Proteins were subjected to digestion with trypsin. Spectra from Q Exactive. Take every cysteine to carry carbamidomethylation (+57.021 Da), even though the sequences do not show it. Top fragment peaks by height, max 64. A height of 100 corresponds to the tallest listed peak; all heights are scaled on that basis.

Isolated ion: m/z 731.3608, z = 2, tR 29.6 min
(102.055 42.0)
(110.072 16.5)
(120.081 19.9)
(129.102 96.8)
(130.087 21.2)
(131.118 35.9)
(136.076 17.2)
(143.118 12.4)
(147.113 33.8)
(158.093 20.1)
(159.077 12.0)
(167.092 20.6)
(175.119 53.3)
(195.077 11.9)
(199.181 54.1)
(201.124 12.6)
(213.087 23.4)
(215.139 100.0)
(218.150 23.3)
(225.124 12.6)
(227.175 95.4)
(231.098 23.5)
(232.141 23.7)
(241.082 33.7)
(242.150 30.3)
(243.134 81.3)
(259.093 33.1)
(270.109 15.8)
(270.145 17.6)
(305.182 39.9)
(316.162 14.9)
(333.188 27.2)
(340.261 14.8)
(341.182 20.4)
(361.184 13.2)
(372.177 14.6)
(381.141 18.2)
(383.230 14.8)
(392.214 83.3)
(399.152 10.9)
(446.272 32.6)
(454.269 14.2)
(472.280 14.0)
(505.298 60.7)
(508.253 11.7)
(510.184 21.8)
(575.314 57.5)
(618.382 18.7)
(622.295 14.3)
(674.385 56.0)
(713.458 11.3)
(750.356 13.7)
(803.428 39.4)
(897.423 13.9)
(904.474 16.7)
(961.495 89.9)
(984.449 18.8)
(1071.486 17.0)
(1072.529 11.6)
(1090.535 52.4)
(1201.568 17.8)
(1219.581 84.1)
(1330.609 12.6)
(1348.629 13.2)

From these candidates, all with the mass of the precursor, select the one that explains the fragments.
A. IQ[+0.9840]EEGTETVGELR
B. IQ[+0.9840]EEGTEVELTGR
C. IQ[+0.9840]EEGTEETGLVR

(B)

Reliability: 0.98
Fragment assignments: 175.119 is y1 +R, 232.141 is y2 +G, 333.188 is y3 +T, 446.272 is y4 +L, 575.314 is y5 +E, 674.385 is y6 +V, 803.428 is y7 +E, 904.474 is y8 +T, 961.495 is y9 +G, 1090.535 is y10 +E, 1219.581 is y11 +E, 1348.629 is y12 +Q[+0.9840], 243.134 is b2 +IQ[+0.9840], 372.177 is b3 +E, 158.093 is y1-NH3, 316.162 is y3-NH3, 1072.529 is y10-H2O, 1201.568 is y11-H2O, 1330.609 is y12-H2O, 225.124 is b2-H2O, 215.139 is a2, 159.077 is internal GT, 213.087 is internal TE-H2O, 231.098 is internal TE, 241.082 is internal Q[+0.9840]E-H2O, 259.093 is internal Q[+0.9840]E, 102.055 is imm. E